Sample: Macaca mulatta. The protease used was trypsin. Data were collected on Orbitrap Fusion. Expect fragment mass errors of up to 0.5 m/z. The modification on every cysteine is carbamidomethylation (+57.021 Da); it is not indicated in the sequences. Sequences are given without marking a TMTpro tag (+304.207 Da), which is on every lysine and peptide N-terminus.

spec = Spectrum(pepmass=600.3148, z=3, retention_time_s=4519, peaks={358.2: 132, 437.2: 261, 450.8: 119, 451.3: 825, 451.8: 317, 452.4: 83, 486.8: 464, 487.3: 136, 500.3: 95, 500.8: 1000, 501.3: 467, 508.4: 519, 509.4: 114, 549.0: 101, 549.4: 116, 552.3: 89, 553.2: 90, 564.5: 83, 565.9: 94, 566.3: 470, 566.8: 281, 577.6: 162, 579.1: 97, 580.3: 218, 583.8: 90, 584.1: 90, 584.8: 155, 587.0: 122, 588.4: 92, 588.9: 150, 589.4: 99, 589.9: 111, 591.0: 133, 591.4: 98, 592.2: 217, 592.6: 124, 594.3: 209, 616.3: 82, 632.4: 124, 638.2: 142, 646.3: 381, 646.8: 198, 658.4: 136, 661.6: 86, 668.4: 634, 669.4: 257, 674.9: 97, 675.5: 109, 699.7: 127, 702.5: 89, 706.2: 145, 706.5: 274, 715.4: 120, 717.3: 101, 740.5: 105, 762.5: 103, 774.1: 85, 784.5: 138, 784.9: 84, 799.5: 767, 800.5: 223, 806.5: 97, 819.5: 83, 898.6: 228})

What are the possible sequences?
SEHGWVMCGK
Reliability: confident, 99%

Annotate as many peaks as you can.
b_4++: 358.2
y_1 or b_5++: 451.3
b_6++: 500.8
y_2: 508.4
y_2 13C: 509.4
b_7++: 566.3
b_8++: 646.3
b_3: 658.4
y_3: 668.4
y_3 13C: 669.4
b_9++: 674.9
b_4: 715.4
y_4: 799.5
y_4 13C: 800.5
y_5: 898.6

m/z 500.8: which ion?
m/z: 500.8 | Ion: b_6++ | Description: the first 6 residues (SEHGWV), charge 2+

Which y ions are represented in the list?
y2, y3, y4 and y5.